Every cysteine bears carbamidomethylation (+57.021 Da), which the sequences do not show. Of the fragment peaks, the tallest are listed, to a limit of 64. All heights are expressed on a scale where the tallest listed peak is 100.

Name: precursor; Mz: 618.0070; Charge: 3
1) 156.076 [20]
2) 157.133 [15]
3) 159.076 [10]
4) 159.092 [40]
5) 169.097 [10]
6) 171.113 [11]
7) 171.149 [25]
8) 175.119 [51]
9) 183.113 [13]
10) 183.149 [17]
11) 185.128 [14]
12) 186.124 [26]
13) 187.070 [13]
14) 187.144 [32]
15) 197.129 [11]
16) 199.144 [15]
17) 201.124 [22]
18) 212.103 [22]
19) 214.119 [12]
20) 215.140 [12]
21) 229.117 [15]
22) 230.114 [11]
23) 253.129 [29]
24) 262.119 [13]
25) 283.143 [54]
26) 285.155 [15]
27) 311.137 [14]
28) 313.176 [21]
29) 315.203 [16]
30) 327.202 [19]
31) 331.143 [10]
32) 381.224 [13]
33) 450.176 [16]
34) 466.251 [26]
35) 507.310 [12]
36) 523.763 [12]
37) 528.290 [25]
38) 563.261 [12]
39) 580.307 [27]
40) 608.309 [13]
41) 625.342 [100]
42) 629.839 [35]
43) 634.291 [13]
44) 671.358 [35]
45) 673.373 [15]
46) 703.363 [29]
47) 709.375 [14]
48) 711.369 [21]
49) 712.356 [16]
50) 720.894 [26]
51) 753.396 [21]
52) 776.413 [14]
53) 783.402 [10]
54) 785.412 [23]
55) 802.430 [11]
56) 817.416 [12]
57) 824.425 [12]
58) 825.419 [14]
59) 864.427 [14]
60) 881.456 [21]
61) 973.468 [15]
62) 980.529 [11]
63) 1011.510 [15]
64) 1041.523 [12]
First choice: none found
Measured neutral mass: 1850.999 Da

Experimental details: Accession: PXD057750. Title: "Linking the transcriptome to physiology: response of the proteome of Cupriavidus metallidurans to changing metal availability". Source organism: Cupriavidus metallidurans CH34. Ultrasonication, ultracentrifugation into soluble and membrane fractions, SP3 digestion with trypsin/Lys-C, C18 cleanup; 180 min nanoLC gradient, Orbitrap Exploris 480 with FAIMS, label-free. The sample: medium: Tris-buffered mineral salt medium with sodium gluconate. The protein sample was treated with trypsin for digestion. The spectra come from Orbitrap Exploris 480, and fragmentation was by HCD.